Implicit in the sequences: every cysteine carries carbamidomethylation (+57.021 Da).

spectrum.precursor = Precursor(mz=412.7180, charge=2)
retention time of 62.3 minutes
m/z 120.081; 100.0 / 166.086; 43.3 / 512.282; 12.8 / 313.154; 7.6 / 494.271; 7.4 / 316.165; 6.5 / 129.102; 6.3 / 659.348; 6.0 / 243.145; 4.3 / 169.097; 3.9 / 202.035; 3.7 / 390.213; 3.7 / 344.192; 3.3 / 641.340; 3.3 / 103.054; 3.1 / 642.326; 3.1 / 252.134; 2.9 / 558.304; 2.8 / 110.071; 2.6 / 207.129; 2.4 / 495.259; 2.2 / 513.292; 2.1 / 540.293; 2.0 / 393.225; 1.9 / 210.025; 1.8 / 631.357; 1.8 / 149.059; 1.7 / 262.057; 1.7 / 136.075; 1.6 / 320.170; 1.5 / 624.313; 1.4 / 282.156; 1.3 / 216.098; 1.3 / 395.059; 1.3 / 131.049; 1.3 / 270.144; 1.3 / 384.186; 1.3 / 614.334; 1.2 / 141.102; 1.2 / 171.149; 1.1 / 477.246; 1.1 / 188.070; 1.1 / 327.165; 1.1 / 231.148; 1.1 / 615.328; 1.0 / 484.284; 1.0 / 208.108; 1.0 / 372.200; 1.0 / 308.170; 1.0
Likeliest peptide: KNTPAFF (confidence 99%)
Precursor mass error: -1.7 ppm; Matched intensity: 80%; Precursor neutral mass: 823.421 Da; Residues the ladder does not order: K1-N2, P4-A5
Interpreted peaks:
m/z 120.081; 100.0 (immonium F) / 166.086; 43.3 (y1) / 512.282; 12.8 (b5) / 313.154; 7.6 (y2) / 494.271; 7.4 (b5-H2O) / 316.165; 6.5 (int(PAF)) / 129.102; 6.3 (n/a) / 659.348; 6.0 (b6) / 243.145; 4.3 (b2) / 169.097; 3.9 (int(PA)) / 202.035; 3.7 (n/a) / 390.213; 3.7 (n/a) / 344.192; 3.3 (b3) / 641.340; 3.3 (b6-H2O) / 103.054; 3.1 (n/a) / 642.326; 3.1 (b6-NH3) / 252.134; 2.9 (int(TPA-H2O)) / 558.304; 2.8 (n/a) / 110.071; 2.6 (n/a) / 207.129; 2.4 (n/a) / 495.259; 2.2 (b5-NH3) / 513.292; 2.1 (n/a) / 540.293; 2.0 (n/a) / 393.225; 1.9 (n/a) / 210.025; 1.8 (n/a) / 631.357; 1.8 (a6) / 149.059; 1.7 (n/a) / 262.057; 1.7 (n/a) / 136.075; 1.6 (n/a) / 320.170; 1.5 (n/a) / 624.313; 1.4 (n/a) / 282.156; 1.3 (n/a) / 216.098; 1.3 (int(NT)) / 395.059; 1.3 (n/a) / 131.049; 1.3 (n/a) / 270.144; 1.3 (int(TPA)) / 384.186; 1.3 (int(NTPA)) / 614.334; 1.2 (n/a) / 141.102; 1.2 (int(PA-CO)) / 171.149; 1.1 (n/a) / 477.246; 1.1 (n/a) / 188.070; 1.1 (n/a) / 327.165; 1.1 (b3-NH3) / 231.148; 1.1 (n/a) / 615.328; 1.0 (n/a) / 484.284; 1.0 (a5) / 208.108; 1.0 (n/a) / 372.200; 1.0 (n/a) / 308.170; 1.0 (n/a)

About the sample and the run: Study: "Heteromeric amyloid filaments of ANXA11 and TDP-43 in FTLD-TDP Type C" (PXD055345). Sample from Homo sapiens. Sample details: material: prefrontal cortex, sarkosyl-insoluble filament extract; clinical group: FTLD-TDP type C; extract: sarkosyl-insoluble, chymotrypsin digest; fraction: 4. Digestion: chymotrypsin. For these measurements the instrument was Q Exactive Plus and fragmentation was done by HCD.